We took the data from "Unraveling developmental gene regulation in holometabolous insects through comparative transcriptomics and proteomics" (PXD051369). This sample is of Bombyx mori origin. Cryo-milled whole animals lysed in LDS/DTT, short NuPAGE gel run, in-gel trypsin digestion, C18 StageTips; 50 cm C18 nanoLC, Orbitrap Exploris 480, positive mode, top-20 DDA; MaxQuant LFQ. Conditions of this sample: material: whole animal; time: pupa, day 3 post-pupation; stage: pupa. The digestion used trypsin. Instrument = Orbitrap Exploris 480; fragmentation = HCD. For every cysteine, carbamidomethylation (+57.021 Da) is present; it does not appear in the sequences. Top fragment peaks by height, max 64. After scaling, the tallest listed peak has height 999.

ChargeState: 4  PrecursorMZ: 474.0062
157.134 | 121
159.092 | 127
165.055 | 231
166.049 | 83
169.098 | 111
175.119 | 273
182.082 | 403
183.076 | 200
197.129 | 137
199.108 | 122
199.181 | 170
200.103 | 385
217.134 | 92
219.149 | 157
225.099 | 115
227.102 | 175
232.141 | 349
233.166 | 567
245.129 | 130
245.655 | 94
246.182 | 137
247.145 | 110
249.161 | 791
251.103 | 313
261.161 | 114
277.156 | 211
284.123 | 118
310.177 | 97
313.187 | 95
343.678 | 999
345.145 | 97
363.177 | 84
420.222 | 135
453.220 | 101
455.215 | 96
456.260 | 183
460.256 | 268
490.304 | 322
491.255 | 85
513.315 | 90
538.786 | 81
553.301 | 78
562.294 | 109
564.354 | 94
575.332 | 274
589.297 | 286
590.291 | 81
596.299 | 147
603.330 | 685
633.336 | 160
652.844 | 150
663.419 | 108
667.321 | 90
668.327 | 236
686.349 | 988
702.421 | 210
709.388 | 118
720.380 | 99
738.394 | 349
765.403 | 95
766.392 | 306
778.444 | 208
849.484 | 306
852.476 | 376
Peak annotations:
197.129	y3(2+)
245.655	y4(2+)
246.182	y2
249.161	a2
277.156	b2
313.187	internal-LAQ
363.177	internal-HPQ
490.304	y4
538.786	y9(2+)
596.299	y10(2+)
652.844	y11(2+)
702.421	b6
709.388	y12(2+)
738.394	y6-NH3
852.476	y7
Putative IDs: {"YLAQLLDSHPQHPFVK": "99%"}
Modifications: none | Elemental formula: C89H133N23O23 | Precursor error: +0.6 ppm | Share of listed intensity explained: 23% | Bonds covered: 9 of 15 | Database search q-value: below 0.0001 | Neutral mass: 1891.996 Da